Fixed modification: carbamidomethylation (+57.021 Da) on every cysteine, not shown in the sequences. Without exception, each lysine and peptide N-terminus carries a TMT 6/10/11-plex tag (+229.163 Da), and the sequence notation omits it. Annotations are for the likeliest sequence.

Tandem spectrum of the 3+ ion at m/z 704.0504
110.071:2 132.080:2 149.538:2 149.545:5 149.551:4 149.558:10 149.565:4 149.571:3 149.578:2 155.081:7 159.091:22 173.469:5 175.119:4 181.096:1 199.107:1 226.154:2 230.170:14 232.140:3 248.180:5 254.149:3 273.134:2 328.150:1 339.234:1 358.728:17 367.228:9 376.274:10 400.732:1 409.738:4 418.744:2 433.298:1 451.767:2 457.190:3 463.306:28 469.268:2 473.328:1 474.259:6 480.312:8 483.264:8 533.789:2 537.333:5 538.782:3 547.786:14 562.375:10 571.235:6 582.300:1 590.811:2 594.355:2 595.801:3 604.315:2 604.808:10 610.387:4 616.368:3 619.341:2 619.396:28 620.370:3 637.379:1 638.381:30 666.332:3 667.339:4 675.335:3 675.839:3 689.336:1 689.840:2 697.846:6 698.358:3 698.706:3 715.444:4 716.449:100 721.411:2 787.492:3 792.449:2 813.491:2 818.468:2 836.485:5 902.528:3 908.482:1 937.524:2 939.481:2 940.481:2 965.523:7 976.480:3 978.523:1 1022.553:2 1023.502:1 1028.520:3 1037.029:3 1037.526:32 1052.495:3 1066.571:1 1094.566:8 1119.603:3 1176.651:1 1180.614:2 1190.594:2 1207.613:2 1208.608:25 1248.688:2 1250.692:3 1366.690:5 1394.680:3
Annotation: 376.274 (y1), 463.306 (y2), 562.375 (y3), 619.396 (y4), 716.449 (y5), 358.728 (y5++), 902.528 (y6), 451.767 (y6++), 367.228 (b1), 480.312 (b2), 537.333 (b3), 638.381 (b4), 836.485 (b6), 418.744 (b6++), 965.523 (b7), 483.264 (b7++), 1094.566 (b8), 547.786 (b8++), 1208.608 (b9), 604.808 (b9++), 1394.680 (b10), 697.846 (b10++), 620.370 (b4-H2O), 818.468 (b6-H2O), 409.738 (b6-H2O++), 474.259 (b7-H2O++), 538.782 (b8-H2O++), 1190.594 (b9-H2O), 595.801 (b9-H2O++), 689.336 (b10-NH3++), 339.234 (a1), 610.387 (a4), 937.524 (a7), 1066.571 (a8), 1180.614 (a9), 1366.690 (a10), 155.081 (int. PG), 181.096 (int. TP-H2O), 199.107 (int. TP), 254.149 (int. PGV), 328.150 (int. PTE), 457.190 (int. PTEE), 571.235 (int. PTEEN), 110.071 (H immonium), 159.091 (W immonium), 230.170 (cleaved tag), 689.840 (b10-NH3++ isotope)
Leading candidate: HIGTPTEENWPGVSK
P(correct): 0.99
Other candidates: n/a
Modified residues: only the fixed ones | Molecular formula: C89[13C]8H150N22[15N]2O28 | Theoretical neutral mass: 2109.1260 Da | Error: +1.6 ppm | Explained intensity: 72% | Bond coverage: 13 of 14 | Organism: Chaetomium thermophilum | Precursor neutral mass: 2109.129 Da | Order taken from the database: P5-T6

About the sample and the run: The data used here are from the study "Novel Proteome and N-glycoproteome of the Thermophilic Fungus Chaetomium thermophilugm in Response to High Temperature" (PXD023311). organism=Thermochaetoides thermophila. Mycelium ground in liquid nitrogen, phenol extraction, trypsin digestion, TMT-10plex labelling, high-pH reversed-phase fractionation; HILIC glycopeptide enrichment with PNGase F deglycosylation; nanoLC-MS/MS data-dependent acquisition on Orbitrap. Conditions of this sample: strain: CGMCC 3.17990; material: mycelium; medium: CCM medium; time: 3 days growth; temperature: 30, 50 and 55 °C mixed in one TMT set; fraction: 1. Proteolytic enzyme: trypsin. The mass spectrometer used was Q Exactive Plus, with HCD as the fragmentation method.